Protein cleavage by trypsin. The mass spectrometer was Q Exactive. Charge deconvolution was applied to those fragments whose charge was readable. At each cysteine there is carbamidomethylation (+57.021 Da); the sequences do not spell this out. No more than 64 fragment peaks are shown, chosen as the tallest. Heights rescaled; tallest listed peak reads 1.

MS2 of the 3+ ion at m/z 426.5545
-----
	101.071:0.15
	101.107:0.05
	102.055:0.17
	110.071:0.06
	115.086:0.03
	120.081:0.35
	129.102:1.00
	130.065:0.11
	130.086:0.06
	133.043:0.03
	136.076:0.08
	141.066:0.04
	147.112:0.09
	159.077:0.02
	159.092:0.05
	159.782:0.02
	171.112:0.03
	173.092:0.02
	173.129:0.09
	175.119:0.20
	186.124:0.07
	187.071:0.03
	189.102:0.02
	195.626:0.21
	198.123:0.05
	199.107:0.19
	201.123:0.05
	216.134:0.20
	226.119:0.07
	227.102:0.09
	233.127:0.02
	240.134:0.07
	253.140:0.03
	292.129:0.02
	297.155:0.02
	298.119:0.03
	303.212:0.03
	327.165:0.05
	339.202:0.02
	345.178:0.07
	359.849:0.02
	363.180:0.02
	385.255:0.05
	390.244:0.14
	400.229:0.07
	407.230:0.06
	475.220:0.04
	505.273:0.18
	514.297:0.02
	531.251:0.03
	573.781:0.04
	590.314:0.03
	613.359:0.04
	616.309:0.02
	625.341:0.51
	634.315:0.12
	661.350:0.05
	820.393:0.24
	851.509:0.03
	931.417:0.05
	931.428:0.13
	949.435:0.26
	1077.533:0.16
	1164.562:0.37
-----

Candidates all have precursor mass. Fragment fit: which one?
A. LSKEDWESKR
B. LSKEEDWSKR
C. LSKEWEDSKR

Option C. b and y ions that find a matching peak: 10 for A, 10 for B and 13 for C.

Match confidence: near certain
Labelled peaks: imm(K) 101.107, imm(E) 102.055, imm(W) 159.092, a2 173.129, y1 175.119, y3++ 195.626, b2 201.123, y4++ 253.140, y2 303.212, internal SKE-H2O 327.165, internal SKE 345.178, y8+++ 359.849, y3 390.244, y7++ 475.220, y4 505.273, internal SKEW 531.251, y9-H2O++ 573.781, y5-H2O 616.309, y5 634.315, y6 820.393, y7-H2O 931.428, y7 949.435, y8 1077.533, y9 1164.562